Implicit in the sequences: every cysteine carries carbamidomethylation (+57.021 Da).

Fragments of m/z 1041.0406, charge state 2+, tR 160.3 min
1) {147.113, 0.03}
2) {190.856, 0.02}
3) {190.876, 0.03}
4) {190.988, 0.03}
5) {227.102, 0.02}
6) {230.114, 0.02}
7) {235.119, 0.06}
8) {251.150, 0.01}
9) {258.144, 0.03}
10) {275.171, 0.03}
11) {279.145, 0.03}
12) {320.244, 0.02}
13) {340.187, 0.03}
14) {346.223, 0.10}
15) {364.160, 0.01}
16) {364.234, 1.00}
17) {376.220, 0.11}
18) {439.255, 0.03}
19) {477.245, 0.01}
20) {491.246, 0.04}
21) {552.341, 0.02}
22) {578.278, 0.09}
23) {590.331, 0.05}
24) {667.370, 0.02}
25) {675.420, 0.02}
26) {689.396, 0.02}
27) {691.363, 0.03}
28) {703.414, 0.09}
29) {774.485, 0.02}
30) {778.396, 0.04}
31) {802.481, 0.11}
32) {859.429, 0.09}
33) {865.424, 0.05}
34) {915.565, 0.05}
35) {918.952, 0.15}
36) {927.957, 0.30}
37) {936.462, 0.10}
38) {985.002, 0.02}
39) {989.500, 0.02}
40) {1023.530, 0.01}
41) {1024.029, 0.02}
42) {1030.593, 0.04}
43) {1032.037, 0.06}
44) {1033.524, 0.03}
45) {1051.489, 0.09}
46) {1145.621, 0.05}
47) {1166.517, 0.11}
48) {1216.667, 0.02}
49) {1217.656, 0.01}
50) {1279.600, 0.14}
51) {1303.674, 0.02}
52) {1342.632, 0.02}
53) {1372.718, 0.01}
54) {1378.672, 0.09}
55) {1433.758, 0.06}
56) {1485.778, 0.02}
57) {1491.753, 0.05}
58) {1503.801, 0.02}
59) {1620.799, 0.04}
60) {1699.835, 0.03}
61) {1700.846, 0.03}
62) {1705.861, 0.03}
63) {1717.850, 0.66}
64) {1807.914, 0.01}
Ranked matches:
1. LLHPELVIDDASSLSDTQK [confident]
PTMs: none | Chemical formula: C90H149N23O33 | Intensity explained: 92% | Bond coverage: 17 of 18 | Order not shown by the fragments: none
Annotation: 147.113: y1 | 227.102: int PE | 230.114: int TQ | 235.119: int HP | 251.150: int LH | 258.144: y2-17 | 275.171: y2 | 340.187: int PEL | 346.223: b3-18 | 364.160: int HPE | 364.234: b3 | 376.220: y3 | 439.255: int PELV | 477.245: int LHPE | 491.246: y4 | 552.341: int PELVI | 578.278: y5 | 590.331: b5 | 667.370: int PELVID | 675.420: a6 | 691.363: y6 | 703.414: b6 | 774.485: a7 | 778.396: y7 | 802.481: b7 | 859.429: y16^2 | 865.424: y8 | 915.565: b8 | 918.952: y17-18^2 | 927.957: y17^2 | 936.462: y9 | 1030.593: b9 | 1032.037: prec-18^2 | 1051.489: y10 | 1145.621: b10 | 1166.517: y11 | 1216.667: b11 | 1279.600: y12 | 1372.718: b13-18 | 1378.672: y13 | 1491.753: y14 | 1503.801: b14 | 1620.799: y15 | 1699.835: y16-18 | 1700.846: y16-18 iso1 | 1705.861: b16 | 1717.850: y16

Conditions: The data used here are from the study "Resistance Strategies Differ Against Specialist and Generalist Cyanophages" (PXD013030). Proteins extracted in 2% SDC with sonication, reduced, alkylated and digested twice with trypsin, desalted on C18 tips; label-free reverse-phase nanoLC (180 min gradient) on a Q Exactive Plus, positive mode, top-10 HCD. Sample details: organism: Synechococcus; treatment: cyanophage infection. Digestion was done with trypsin. The peptide ions were fragmented by HCD.